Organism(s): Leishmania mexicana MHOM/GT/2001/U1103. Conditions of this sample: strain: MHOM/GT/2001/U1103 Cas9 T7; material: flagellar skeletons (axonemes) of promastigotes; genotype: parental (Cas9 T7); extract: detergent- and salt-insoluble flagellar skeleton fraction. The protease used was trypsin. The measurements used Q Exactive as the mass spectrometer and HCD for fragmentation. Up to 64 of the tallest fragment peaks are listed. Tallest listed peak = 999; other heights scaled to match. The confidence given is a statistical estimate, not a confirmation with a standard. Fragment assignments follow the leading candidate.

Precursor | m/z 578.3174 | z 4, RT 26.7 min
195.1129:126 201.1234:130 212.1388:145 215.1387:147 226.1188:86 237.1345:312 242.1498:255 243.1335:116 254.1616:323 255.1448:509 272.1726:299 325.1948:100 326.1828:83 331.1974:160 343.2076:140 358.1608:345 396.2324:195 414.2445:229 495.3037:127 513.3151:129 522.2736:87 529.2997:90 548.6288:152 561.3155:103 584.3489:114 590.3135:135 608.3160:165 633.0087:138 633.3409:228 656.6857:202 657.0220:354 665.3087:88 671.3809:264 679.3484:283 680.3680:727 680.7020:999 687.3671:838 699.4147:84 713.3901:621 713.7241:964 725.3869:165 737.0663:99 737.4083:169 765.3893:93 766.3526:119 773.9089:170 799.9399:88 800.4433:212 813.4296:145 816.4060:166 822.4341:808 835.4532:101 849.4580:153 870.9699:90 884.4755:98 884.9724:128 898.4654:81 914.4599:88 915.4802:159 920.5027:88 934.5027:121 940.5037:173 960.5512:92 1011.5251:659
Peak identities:
m/z 195.1129: int PP
m/z 242.1498: int AVA
m/z 254.1616: y2-H2O
m/z 255.1448: y2-NH3
m/z 272.1726: y2
m/z 325.1948: b7-H2O++
m/z 326.1828: y3-NH3
m/z 343.2076: y3
m/z 396.2324: y4-H2O
m/z 414.2445: y4
m/z 513.3151: y5
m/z 548.6288: y16+++
m/z 584.3489: y6
m/z 633.0087: b19+++
m/z 633.3409: b19+++ M+1
m/z 656.6857: b20+++
m/z 657.0220: b20+++ M+1
m/z 671.3809: y7
m/z 680.3680: b21+++
m/z 680.7020: b21+++ M+1
m/z 713.3901: y21+++
m/z 713.7241: y21+++ M+1
m/z 725.3869: y14++
m/z 737.0663: y22+++
m/z 765.3893: y15-NH3++
m/z 773.9089: y15++
m/z 813.4296: y16-H2O++
m/z 822.4341: y16++
m/z 914.4599: y9
m/z 940.5037: b19-NH3++
m/z 1011.5251: y10
Rank 1: TAVAAPRPPPANRPNESAVAAPR
Certainty: 99%
Modified residues: none
Chemical formula: C99H164N34O30
Calculated mass: 2309.2353 Da
Precursor mass error: +2.3 ppm
Cleavages seen: 13 of 22
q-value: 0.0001
Source protein: Uncharacterized protein (LMXM_31_3150, E9B398)
Protein positions: 455-477
Neutral mass: 2309.240 Da